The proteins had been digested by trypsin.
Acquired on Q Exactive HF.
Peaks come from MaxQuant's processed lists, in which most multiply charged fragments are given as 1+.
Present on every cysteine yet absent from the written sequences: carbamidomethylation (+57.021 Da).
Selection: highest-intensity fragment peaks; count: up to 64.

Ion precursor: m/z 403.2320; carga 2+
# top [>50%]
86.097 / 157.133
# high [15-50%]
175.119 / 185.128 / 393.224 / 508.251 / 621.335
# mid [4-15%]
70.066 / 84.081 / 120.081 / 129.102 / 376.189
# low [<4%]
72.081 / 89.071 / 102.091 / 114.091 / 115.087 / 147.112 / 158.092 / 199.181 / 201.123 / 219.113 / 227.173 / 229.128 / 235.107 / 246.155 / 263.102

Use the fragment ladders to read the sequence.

The precursor has m/z 403.2320 and charge 2+, which gives a neutral mass of 804.449 Da.

y ladder from the C-terminus, baseline water + proton = 19.018:
y1 175.119: +156.101 = R
y2 246.155: +71.036 = A
y3 393.224: +147.069 = F
y4 508.251: +115.027 = D
y5 621.335: +113.084 = L/I
Subtract the last y ion from the whole peptide (MH+): 184.12 = a gap consistent with A + L/I

What the steps support is [gap 184.12]LDFAR; they leave the rest open. Each L may be isoleucine.

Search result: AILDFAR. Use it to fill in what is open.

AI accounts for the 184.12 gap (calc. 184.121).
Whole peptide: calculated 804.449 Da, measured 804.449.

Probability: 98%
Assignments: [(86.097, "Imm-L/I"), (120.081, "Imm-F"), (157.133, "a2"), (158.092, "y1-NH3"), (175.119, "y1"), (185.128, "b2"), (199.181, "internal IL-CO"), (219.113, "internal FA"), (227.173, "internal IL"), (229.128, "y2-NH3"), (235.107, "internal DF-CO"), (246.155, "y2"), (263.102, "internal DF"), (376.189, "internal LDF"), (393.224, "y3"), (508.251, "y4"), (621.335, "y5")]